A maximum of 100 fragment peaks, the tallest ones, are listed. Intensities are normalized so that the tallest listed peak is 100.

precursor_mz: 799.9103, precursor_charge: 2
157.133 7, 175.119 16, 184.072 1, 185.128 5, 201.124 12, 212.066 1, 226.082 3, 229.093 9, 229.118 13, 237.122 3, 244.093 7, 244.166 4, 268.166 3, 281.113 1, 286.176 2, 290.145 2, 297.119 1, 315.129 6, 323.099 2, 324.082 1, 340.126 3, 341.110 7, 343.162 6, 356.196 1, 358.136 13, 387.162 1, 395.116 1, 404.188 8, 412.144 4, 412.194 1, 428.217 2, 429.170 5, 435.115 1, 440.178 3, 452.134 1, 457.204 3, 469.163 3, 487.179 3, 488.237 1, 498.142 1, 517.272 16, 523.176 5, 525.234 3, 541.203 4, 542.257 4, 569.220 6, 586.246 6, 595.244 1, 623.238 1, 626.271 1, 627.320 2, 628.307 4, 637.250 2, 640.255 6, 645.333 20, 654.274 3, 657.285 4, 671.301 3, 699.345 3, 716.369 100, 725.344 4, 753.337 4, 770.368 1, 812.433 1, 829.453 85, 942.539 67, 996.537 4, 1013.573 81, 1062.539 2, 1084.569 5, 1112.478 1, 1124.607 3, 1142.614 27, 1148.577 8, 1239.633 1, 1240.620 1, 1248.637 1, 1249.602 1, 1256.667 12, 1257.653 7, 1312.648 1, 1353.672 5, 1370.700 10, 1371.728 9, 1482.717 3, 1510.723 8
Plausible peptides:
  VENNEALIAQLNDR 99%
Mods: none
Intensity explained: 83%
Bond coverage: 12 of 13
Taxon: Trichoplusia ni
Measured neutral mass: 1597.806 Da
Residues the ladder does not order: V1-E2
Annotation:
716.369: y6
829.453: y7
1013.573: y9
942.539: y8
1142.614: y10
645.333: y5
175.119: y1
517.272: y4
229.118: b2
358.136: int ENN
201.124: a2
1256.667: y11
1370.700: y12
229.093: int NN
404.188: y3
157.133: int AL-28
244.093: int EN
640.255: b6-17
343.162: b3
586.246: b5
569.220: b5-17
315.129: int NEA
1353.672: y12-17
429.170: int NNEA
185.128: int AL
996.537: y9-17
628.307: y5-17
753.337: b7-17
657.285: b6
457.204: b4
487.179: int ENNE
440.178: b4-17
1482.717: y13-17
340.126: int ENN-18
226.082: int EN-18
1124.607: y10-18
699.345: y6-17
290.145: y2
428.217: int NEAL
627.320: y5-18
387.162: y3-17
770.368: b7
297.119: int NEA-18
812.433: y7-17
1239.633: y11-17

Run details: The study covers Spodoptera frugiperda and Trichoplusia ni. Sample details: strain: High Five; material: cells; extract: tryptic peptides, high pH reversed-phase prefractionated; method: MaxQuant Andromeda peak list, HCD FTMS. Digestion protease: trypsin. Charge deconvolution was applied to those fragments whose charge was readable.